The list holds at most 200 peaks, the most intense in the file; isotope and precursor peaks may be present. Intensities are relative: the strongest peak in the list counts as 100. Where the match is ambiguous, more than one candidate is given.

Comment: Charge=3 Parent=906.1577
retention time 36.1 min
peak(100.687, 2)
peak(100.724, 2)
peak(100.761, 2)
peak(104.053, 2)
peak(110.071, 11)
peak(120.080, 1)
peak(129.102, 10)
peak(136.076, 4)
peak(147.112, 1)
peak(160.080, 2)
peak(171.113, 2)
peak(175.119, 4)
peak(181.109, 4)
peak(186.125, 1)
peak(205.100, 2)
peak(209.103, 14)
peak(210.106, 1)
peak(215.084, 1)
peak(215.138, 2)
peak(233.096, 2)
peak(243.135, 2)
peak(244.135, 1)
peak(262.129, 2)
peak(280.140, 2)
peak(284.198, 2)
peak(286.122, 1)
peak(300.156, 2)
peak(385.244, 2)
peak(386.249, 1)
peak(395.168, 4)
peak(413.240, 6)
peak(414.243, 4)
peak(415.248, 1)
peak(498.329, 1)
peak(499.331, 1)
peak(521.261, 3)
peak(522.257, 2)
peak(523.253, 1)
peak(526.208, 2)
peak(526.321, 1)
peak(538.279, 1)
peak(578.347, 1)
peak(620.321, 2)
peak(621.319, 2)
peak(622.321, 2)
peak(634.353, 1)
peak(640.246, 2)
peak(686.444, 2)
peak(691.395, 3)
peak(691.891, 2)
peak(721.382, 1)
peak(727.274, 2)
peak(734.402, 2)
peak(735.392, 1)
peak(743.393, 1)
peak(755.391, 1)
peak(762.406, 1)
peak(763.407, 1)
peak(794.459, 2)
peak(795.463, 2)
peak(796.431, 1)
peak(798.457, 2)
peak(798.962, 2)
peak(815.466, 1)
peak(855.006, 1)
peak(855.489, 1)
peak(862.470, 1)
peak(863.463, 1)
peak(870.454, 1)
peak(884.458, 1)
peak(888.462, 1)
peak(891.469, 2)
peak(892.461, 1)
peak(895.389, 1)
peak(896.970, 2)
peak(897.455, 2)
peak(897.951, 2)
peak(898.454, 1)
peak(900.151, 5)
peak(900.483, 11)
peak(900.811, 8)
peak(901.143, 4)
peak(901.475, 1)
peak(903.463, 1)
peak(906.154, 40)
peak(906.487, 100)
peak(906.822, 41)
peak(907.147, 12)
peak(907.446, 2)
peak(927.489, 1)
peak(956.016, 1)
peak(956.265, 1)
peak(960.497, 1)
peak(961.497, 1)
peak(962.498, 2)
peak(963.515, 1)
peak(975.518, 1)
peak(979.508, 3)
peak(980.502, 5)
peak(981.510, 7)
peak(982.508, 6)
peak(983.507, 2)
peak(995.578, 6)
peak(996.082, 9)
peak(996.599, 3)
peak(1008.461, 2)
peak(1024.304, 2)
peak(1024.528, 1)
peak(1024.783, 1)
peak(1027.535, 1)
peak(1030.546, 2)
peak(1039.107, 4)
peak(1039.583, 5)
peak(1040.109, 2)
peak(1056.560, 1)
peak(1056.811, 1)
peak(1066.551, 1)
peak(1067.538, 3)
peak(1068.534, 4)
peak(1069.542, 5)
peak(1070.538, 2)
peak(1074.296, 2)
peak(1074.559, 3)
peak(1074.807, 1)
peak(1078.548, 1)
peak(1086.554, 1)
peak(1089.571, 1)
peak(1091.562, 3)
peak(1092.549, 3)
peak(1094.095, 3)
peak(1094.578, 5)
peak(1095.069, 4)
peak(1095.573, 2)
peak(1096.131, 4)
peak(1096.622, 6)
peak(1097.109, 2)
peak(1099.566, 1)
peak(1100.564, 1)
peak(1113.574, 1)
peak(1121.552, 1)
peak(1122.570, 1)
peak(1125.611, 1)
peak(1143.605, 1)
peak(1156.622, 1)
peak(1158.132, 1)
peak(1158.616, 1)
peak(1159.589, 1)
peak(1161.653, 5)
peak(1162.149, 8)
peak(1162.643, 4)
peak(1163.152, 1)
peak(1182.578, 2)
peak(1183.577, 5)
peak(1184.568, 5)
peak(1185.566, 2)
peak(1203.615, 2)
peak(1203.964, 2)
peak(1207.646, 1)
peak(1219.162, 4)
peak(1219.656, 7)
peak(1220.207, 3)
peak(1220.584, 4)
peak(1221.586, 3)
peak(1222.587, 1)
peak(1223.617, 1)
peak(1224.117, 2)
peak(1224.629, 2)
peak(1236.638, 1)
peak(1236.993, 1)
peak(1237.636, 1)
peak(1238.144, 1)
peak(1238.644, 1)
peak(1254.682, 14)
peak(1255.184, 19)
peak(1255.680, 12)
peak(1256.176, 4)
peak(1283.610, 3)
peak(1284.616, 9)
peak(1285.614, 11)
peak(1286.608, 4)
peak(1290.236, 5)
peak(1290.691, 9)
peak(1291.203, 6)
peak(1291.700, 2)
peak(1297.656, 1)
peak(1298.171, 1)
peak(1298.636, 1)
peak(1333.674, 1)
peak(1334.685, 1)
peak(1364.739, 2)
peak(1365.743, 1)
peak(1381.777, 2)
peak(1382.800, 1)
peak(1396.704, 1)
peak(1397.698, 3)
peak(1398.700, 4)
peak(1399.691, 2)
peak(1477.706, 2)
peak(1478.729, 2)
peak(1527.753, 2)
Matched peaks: y1 = 175.119, y10²⁺ = 578.347, y12 = 1381.777, y12²⁺ = 691.395, y14²⁺ = 798.457, y15²⁺ = 855.006, y18²⁺ = 995.578, y19²⁺ = 1039.107, y20²⁺ = 1096.131, y21²⁺ = 1161.653, y22²⁺ = 1219.162, y23²⁺ = 1254.682, b2 = 209.103, b3 = 280.140, b4 = 395.168, b5 = 526.208, b6 = 640.246, b7 = 727.274, b10 = 1008.461, b11 = 1121.552, b19²⁺ = 980.502, y9-NH3²⁺ = 526.321, y11-NH3²⁺ = 634.353, y12-NH3 = 1364.739, b3-H2O = 262.129, a2 = 181.109, parent-H2O³⁺ = 900.151, parent-NH3³⁺ = 900.483, parent³⁺ = 906.154, imm. M = 104.053, imm. H = 110.071, b2 13C = 210.106, y12²⁺ 13C = 691.891, y14²⁺ 13C = 798.962, parent-NH3³⁺ 13C = 900.811, parent-NH3³⁺ 13C2 = 901.143, parent-NH3³⁺ 13C3 = 901.475, parent³⁺ 13C = 906.487, parent³⁺ 13C2 = 906.822, y18²⁺ 13C = 996.082, y21²⁺ 13C = 1162.149, y21²⁺ 13C2 = 1162.643, y21²⁺ 13C3 = 1163.152, y22²⁺ 13C = 1219.656, y23²⁺ 13C = 1255.184, y23²⁺ 13C2 = 1255.680, y23²⁺ 13C3 = 1256.176, y12-NH3 13C = 1365.743
Putative IDs:
* HAADMNSPALITLPESTPLILRAER, 0.99
Molecular formula: C118H198N34O37S | Monoisotopic mass: 2715.4378 Da | Precursor mass error: +5.0 ppm | Explained intensity: 53% | From protein: TPR repeat-containing protein (Amuc_1776, B2UMN8) | Protein positions: 756-780 | Taxon: Akkermansia muciniphila

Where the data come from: organism=Akkermansia muciniphila ATCC BAA-835. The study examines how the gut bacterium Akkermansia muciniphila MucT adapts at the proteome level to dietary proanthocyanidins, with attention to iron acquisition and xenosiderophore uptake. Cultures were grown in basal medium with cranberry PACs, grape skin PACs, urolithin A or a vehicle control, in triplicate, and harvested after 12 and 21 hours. Sample details: strain: MucT (ATCC BAA-835); material: cells; medium: basal medium; treatment: vehicle control; time: 21 h. For digestion, trypsin was used. The mass spectrometer used was Orbitrap Exploris 480, with HCD as the fragmentation method.